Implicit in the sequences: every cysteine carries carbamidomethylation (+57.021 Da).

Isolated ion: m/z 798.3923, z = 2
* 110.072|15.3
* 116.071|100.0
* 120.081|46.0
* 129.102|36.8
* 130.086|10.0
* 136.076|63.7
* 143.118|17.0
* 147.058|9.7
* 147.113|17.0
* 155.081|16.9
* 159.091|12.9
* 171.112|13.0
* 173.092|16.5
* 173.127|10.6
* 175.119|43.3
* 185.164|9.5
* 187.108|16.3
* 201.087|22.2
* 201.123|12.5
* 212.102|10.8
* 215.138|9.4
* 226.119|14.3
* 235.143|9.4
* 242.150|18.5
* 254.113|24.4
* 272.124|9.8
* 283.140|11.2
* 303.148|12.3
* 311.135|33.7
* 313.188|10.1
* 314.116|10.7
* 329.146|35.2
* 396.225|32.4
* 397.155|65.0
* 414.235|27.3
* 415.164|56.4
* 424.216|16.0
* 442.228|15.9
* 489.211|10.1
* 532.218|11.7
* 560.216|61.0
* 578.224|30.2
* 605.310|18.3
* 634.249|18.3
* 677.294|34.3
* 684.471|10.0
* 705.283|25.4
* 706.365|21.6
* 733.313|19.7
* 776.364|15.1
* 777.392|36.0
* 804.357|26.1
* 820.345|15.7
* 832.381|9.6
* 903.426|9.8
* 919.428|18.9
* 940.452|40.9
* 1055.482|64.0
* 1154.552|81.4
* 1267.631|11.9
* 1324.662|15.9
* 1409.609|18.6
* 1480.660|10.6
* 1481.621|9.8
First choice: EAAGIVDYATGMLER
Conf.: 0.99
Modifications: none; Chemical formula: C68H110N18O24S; Precursor error: +2.5 ppm; Matched intensity: 40%; Bond coverage: 10 of 14; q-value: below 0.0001; Organism: Ectocarpus siliculosus; Observed mass: 1594.770 Da
Fragment assignments: 136.08 immonium Y, 173.09 a2, 175.12 y1, 201.09 b2, 242.15 internal AGI, 254.11 b3-H2O, 272.12 b3, 311.14 b4-H2O, 313.19 internal AAGI, 329.15 b4, 414.24 a5, 424.22 b5-H2O, 442.23 b5, 605.31 y5, 706.37 y6, 777.39 y7, 940.45 y8, 1055.48 y9, 1154.55 y10, 1267.63 y11, 1324.66 y12

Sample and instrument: Sample source (organism): Ectocarpus siliculosus. The sample: strain: Ec32; material: histones from isolated nuclei; extract: acid-extracted histones, SDS-PAGE gel band, protease digest. Proteolysis: trypsin. Spectra were acquired by HCD fragmentation; the instrument was Q Exactive HF-X.